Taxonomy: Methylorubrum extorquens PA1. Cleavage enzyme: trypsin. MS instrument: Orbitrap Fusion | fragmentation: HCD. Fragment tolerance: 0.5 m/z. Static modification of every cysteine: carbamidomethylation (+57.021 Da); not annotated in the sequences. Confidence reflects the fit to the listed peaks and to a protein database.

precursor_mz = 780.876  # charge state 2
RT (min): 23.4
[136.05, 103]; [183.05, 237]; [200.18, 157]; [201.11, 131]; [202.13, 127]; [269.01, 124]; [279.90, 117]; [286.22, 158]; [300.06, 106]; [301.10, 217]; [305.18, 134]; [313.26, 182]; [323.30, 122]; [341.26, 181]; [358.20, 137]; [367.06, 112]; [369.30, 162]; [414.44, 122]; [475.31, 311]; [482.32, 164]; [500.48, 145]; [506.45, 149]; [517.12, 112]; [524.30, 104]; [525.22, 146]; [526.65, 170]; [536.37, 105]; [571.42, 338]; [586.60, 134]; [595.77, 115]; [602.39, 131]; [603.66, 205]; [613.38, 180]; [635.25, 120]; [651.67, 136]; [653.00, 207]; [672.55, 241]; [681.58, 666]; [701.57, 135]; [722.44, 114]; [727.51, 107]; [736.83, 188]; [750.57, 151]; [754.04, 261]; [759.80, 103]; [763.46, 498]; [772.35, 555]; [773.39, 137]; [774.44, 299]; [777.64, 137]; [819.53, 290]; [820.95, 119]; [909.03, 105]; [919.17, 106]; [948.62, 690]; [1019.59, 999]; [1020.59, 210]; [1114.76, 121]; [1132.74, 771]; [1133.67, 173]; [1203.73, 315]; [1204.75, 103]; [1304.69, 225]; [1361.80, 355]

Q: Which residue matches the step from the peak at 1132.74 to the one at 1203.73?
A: They sit 70.99 apart, and that matches alanine (A) (residue mass 71.04).

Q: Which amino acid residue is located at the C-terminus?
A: Arginine, R.

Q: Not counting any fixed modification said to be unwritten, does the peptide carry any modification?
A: No reportable modification.

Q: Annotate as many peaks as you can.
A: 475.31 y3, 819.53 y6, 948.62 y7, 1019.59 y8, 1132.74 y9, 1203.73 y10, 602.39 y10²⁺, 1304.69 y11, 653.00 y11²⁺, 1361.80 y12, 681.58 y12²⁺, 200.18 b2, 358.20 b4, 613.38 b7, 1114.76 y9-H2O, 341.26 b4-NH3, 524.30 b6-H2O, 603.66 y4 or b12-H2O²⁺, 772.35 precursor-H2O²⁺, 136.05 imm. Y, 1020.59 y8 13C, 1133.67 y9 13C, 1204.75 y10 13C

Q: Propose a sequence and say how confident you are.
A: AQGTALAESEQHYR
Est. probability: 99%